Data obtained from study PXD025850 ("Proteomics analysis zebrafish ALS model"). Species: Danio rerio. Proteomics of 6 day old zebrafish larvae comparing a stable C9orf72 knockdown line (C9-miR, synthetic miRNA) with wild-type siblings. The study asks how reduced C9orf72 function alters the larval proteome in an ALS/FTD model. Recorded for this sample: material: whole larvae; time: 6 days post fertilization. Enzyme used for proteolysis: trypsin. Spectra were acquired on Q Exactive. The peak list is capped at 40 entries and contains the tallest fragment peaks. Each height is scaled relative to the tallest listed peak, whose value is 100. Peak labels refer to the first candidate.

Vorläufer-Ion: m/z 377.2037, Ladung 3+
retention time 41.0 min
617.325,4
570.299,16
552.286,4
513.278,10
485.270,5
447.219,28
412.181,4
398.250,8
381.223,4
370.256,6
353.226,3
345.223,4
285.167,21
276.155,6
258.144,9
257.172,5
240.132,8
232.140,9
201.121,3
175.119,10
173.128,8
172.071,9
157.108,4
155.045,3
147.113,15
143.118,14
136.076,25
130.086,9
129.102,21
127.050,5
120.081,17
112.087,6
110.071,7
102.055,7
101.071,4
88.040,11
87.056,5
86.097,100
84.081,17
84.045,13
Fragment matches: 147.11: y1; 276.16: y2; 447.22: y4; 617.33: y6; 285.17: b2; 398.25: b3; 513.28: b4; 570.30: b5; 129.10: y1-H2O; 130.09: y1-NH3; 258.14: y2-H2O; 381.22: b3-NH3; 552.29: b5-H2O; 257.17: a2; 370.26: a3; 172.07: int GN; 84.05: imm(E-H2O); 84.08: imm(K-NH3); 86.10: imm(L/I); 87.06: imm(N); 88.04: imm(D); 101.07: imm(Q); 102.06: imm(E); 112.09: imm(R-NH3)
Call: RQLDGLGNEK (0.99)
PTMs: none; Monoisotopic mass: 1128.5887 Da; Mass error: +0.5 ppm; Explained intensity: 72%; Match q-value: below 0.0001; Measured neutral mass: 1128.589 Da; Residues whose order the peaks leave open: R1-Q2, G7-N8